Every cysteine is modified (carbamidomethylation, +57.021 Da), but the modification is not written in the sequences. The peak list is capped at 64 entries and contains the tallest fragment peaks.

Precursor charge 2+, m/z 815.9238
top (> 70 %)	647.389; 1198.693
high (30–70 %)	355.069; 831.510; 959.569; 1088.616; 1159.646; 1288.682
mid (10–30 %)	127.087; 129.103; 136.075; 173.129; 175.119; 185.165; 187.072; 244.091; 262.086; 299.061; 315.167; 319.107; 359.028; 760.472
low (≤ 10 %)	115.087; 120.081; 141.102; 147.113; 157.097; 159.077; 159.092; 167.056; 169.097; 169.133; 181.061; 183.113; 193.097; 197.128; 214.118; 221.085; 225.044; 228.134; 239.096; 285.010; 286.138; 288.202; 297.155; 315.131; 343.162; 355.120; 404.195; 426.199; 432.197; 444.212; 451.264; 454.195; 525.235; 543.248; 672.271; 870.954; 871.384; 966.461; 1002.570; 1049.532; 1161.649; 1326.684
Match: GEGVEAEQALPVYLR
Probability correct: 0.99
Competing matches: -
PTMs: none
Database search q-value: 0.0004
Precursor neutral mass: 1629.833 Da
Order taken from the database: G1-E2, P11-V12
Fragment matches: y(1) +R 175.119; y(2) +L 288.202; y(3) +Y 451.264; y(5) +PV 647.389; y(6) +L 760.472; y(7) +A 831.510; y(8) +Q 959.569; y(9) +E 1088.616; y(10) +A 1159.646; y(11) +E 1288.682; b(2) +GE 187.072; b(3) +G 244.091; b(4) +V 343.162; b(6) +EA 543.248; b(9) +EQA 871.384; b(5)-H2O 454.195; b(6)-H2O 525.235; b(10)-H2O 966.461; a(2) 159.077; a(4) 315.167; int GV-CO 129.103; int GV 157.097; int PV-CO 169.133; int PV 197.128; int EGV 286.138; imm. Y 136.075

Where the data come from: Organism(s): Pseudomonas aeruginosa BWHPSA046. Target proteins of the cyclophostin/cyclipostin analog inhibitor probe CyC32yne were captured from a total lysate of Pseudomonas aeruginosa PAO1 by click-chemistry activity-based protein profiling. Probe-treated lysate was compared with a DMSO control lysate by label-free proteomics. Proteins were subjected to digestion with trypsin. Acquisition was done on Q Exactive Plus. Note that fragments of known charge are reported as if singly charged.